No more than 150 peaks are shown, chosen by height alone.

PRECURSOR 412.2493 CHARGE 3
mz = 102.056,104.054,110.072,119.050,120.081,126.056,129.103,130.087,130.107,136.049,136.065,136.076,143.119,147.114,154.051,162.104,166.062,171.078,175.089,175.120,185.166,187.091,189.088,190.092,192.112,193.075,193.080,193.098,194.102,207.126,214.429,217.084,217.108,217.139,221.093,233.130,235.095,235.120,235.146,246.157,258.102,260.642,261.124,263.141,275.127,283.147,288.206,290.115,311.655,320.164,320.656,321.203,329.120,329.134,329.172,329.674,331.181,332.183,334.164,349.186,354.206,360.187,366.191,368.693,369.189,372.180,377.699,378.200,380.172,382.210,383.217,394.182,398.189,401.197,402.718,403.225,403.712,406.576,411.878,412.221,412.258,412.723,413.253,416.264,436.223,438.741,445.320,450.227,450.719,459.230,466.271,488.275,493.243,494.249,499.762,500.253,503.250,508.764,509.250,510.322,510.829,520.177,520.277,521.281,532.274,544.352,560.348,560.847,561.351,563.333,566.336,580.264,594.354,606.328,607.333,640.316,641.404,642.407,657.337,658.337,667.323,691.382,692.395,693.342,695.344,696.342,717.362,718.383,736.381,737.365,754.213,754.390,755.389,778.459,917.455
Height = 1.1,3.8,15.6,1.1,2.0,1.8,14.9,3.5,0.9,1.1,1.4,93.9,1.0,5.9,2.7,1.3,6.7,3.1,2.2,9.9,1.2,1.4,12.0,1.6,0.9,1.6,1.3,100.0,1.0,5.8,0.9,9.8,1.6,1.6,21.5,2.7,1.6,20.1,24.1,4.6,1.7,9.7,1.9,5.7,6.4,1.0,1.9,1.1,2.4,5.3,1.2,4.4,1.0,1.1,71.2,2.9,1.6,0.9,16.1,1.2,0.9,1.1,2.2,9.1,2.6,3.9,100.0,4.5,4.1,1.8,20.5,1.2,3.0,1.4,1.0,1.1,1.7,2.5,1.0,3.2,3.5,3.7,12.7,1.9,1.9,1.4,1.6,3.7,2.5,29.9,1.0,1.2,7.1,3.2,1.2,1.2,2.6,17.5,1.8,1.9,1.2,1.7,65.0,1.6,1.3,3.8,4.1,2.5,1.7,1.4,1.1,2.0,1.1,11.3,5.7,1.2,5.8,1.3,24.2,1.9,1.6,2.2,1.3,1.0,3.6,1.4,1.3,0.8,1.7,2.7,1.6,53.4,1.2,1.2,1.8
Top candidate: NTKLHPGQVIK (0.90)
Theoretical neutral mass: 1233.7194 Da
Error: +5.4 ppm
Cleavages seen: 7 of 10
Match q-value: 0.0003
Observed mass: 1233.726 Da
Residues whose order the peaks leave open: N1-T2, K3-L4, G7-Q8
Annotation:
ion	m/z
immonium H	110.07
y(1)-H2O	129.10
y(1)-NH3	130.09
y(1)-H2O isotope	130.11
y(1)	147.11
y(6) 2+	321.20
b(7)-NH3 2+	366.19
parent-NH3 3+	406.58
b(8) 2+	438.74
b(9) 2+	488.28
y(9) 2+	510.32
y(9) 2+ isotope	510.83
y(5)	544.35
y(6)	641.40
y(6) isotope	642.41
b(6)	691.38
y(7)	778.46
Probable second peptide in the scan: GYVYPHHHAR [z=3] - y(1) 175.12, b(2) 221.09, y(2) 246.16, b(3) 320.16, y(3) 383.22, y(4) 520.28, y(5) 657.34, y(6) 754.39, y(7) 917.46

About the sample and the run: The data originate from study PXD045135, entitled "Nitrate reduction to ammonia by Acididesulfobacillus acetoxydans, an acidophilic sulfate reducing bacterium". This one is from Acididesulfobacillus acetoxydans. Proteins were proteolysed with trypsin. The measurements used Orbitrap Exploris 480 as the mass spectrometer and HCD for fragmentation.